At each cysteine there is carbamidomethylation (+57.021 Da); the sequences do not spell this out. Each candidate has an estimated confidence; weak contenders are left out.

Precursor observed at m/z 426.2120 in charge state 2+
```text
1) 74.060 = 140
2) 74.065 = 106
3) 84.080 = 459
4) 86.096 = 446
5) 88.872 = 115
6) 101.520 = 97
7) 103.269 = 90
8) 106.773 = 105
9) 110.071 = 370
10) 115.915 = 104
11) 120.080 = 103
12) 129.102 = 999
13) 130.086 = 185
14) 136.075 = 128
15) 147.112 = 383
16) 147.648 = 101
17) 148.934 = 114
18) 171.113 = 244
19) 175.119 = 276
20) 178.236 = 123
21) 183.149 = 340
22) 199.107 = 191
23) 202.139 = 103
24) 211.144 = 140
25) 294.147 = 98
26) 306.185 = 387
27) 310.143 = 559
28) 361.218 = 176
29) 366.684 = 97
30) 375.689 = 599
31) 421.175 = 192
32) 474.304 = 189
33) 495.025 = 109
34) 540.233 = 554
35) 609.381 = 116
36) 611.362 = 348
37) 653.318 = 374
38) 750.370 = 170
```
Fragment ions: y1 +K 147.11, y2 +M(diox) 310.14, y4 +TE 540.23, y5 +I 653.32, y6 +P 750.37, y6++ 375.69, b2 +TP 199.11, y1-H2O 129.10, y1-NH3 130.09, y3-H2O 421.18, y6-H2O++ 366.68, a1 74.06, a2 171.11, int(PI-CO) 183.15, int(PI) 211.14, imm. K-NH3 84.08, imm. L/I 86.10
Candidate: TPITEM(diox)K, probability 90%
Modified residues: dioxidation on M6
Monoisotopic mass: 850.4106 Da
Mass error: -1.4 ppm
Matched intensity: 64%
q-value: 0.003
Order taken from the database: T4-E5

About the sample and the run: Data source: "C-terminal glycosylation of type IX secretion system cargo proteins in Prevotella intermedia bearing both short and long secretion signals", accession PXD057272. Biological source: Prevotella intermedia ATCC 25611 = DSM 20706. Conditions of this sample: strain: ATCC 25611; medium: brain-heart infusion and tryptic soy broth with hemin, vitamin K and cysteine; time: 24 h growth. Protease: trypsin. Instrument of acquisition: Orbitrap Fusion Lumos.